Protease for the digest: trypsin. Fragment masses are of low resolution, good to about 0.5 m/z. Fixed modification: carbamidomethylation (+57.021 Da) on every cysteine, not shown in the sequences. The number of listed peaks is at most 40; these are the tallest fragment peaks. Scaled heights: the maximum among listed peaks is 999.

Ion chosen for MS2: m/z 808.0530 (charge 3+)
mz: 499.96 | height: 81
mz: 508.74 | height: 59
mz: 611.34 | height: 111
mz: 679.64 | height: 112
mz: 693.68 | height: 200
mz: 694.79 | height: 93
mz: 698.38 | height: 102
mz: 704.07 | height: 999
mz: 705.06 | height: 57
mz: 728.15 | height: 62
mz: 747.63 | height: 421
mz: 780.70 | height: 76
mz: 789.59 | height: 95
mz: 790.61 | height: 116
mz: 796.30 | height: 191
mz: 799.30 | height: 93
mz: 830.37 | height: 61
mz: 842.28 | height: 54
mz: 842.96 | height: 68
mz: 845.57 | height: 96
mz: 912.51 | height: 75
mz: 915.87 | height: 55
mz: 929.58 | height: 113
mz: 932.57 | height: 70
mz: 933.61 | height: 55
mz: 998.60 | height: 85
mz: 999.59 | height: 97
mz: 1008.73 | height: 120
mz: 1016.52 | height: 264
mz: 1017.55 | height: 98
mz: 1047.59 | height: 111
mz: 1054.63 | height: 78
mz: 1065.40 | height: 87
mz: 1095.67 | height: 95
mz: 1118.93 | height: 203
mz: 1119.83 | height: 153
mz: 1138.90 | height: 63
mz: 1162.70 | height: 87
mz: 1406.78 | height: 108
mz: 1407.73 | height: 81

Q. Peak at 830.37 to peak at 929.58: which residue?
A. Gap 99.21: valine (V), residue mass 99.07.

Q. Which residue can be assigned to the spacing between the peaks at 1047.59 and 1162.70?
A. It works out to 115.11, which fits aspartate (D) (residue mass 115.03).

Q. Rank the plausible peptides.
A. QTKEDVEVSPFDDSFSGFIFK
Posterior probability: 99%

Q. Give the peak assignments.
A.
- 611.34: y5+
- 698.38: y6+
- 845.57: y7+
- 932.57: y8+
- 1047.59: y9+
- 1162.70: y10+
- 1406.78: y12+
- 704.07: y12++
- 747.63: y13++
- 830.37: b7+
- 929.58: b8+
- 1016.52: b9+
- 508.74: b9++
- 789.59: b14++
- 1008.73: b18++
- 1065.40: b19++
- 912.51: b8-NH3+
- 998.60: b9-H2O+
- 679.64: b12-H2O++
- 999.59: b9-NH3+ or b18-H2O++
- 1017.55: b9+ 13C
- 1407.73: y12+ 13C